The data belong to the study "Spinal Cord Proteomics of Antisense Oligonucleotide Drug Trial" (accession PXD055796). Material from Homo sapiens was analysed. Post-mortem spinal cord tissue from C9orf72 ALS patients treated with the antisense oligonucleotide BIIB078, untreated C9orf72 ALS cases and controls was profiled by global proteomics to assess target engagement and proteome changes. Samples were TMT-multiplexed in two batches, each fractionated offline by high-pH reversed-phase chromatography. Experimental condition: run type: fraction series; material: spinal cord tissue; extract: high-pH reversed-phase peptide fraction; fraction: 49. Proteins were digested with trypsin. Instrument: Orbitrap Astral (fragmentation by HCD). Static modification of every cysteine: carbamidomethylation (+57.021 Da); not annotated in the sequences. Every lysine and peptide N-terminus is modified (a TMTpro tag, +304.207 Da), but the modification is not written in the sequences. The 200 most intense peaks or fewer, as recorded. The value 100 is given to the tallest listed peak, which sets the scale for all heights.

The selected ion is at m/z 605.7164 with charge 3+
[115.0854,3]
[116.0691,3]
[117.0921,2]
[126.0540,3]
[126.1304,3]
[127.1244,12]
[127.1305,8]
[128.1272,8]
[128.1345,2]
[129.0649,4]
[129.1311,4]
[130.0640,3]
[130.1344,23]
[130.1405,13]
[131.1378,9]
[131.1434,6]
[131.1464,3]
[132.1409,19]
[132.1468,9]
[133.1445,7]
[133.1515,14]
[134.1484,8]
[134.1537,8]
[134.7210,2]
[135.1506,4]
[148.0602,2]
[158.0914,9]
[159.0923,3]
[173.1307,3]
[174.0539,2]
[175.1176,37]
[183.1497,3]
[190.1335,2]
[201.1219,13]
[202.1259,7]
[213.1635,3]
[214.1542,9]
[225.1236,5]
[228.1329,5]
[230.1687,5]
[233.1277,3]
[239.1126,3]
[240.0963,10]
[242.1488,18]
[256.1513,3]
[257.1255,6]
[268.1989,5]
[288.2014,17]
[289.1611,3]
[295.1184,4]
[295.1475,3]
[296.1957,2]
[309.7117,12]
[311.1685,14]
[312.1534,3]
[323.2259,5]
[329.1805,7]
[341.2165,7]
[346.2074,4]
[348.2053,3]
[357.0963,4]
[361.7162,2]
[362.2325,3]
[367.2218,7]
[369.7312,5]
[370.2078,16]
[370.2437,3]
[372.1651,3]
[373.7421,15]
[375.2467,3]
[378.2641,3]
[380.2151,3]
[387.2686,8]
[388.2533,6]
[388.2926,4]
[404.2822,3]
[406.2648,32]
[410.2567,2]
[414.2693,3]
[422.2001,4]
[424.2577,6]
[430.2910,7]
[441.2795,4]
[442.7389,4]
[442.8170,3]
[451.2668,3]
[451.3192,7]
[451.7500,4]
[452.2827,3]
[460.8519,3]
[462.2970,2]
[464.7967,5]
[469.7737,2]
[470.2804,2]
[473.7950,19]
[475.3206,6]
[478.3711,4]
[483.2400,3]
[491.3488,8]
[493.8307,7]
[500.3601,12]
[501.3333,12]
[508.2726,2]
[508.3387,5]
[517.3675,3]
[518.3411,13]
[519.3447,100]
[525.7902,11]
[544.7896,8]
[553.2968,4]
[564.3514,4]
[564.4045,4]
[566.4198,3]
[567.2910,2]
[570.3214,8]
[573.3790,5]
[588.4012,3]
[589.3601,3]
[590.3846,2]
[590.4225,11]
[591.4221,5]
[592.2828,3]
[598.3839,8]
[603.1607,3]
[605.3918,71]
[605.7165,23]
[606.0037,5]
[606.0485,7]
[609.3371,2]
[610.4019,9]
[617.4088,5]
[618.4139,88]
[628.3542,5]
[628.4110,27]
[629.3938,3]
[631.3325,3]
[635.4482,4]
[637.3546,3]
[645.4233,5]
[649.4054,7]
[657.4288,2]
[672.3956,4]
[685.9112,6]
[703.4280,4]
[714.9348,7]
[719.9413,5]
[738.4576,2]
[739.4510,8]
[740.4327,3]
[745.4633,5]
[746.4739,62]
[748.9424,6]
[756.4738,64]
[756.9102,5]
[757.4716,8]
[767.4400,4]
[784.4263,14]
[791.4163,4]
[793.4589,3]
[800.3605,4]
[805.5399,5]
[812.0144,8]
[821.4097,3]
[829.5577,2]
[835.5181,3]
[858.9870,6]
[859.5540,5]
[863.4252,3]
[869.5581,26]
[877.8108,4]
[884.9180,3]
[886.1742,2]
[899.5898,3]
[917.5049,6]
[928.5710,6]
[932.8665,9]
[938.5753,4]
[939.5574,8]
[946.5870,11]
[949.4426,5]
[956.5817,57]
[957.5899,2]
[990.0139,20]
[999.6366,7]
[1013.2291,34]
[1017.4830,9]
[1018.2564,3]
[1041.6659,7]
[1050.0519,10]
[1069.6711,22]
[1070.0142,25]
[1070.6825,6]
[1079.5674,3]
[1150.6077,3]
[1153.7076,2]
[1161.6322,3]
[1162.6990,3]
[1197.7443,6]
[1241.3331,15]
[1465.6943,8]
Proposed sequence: TLVQLSLQQLVLR
Confidence in the match: 99%
Chemical formula: C76[13C]7H148N20[15N]2O22
Mass error: -2.2 ppm
Bond coverage: 12 of 12
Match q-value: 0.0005
From protein: Endoplasmic reticulum metallopeptidase 1 (ERMP1, Q7Z2K6)
Position in protein: 86-98
Measured neutral mass: 1814.127 Da
Order not shown by the fragments: none
Interpreted peaks: 126.1304 [reporter], 127.1244 [reporter], 127.1305 [reporter], 128.1272 [reporter], 128.1345 [reporter], 129.1311 [reporter], 130.1344 [reporter], 130.1405 [reporter], 131.1378 [reporter], 131.1434 [reporter], 131.1464 [reporter], 132.1409 [reporter], 132.1468 [reporter], 133.1445 [reporter], 133.1515 [reporter], 134.1484 [reporter], 134.1537 [reporter], 135.1506 [reporter], 158.0914 [y1-NH3+], 175.1176 [y1+], 201.1219 [LS internal], 214.1542 [QL-CO internal], 228.1329 [VQ internal], 242.1488 [QL internal], 257.1255 [QQ internal], 288.2014 [y2+], 311.1685 [QLS-H2O internal], 329.1805 [QLS internal], 341.2165 [LVQ internal], 370.2078 [LQQ internal], 370.2437 [y3-NH3+], 378.2641 [a1+], 387.2686 [y3+], 406.2648 [b1+], 491.3488 [a2+], 500.3601 [y4+], 501.3333 [b2-H2O+], 519.3447 [b2+], 590.4225 [a3+], 591.4221 [a3+ isotope], 605.7165 [precursor+++], 606.0485 [precursor+++ isotope], 618.4139 [b3+], 628.4110 [y5+], 739.4510 [y6-NH3+], 746.4739 [b4+], 756.4738 [y6+], 757.4716 [y6+ isotope], 859.5540 [b5+], 869.5581 [y7+], 928.5710 [b6-H2O+], 938.5753 [y8-H2O+], 939.5574 [y8-NH3+], 946.5870 [b6+], 956.5817 [y8+], 957.5899 [y8+ isotope], 1041.6659 [b7-H2O+], 1069.6711 [y9+], 1070.6825 [y9+ isotope], 1197.7443 [y10+]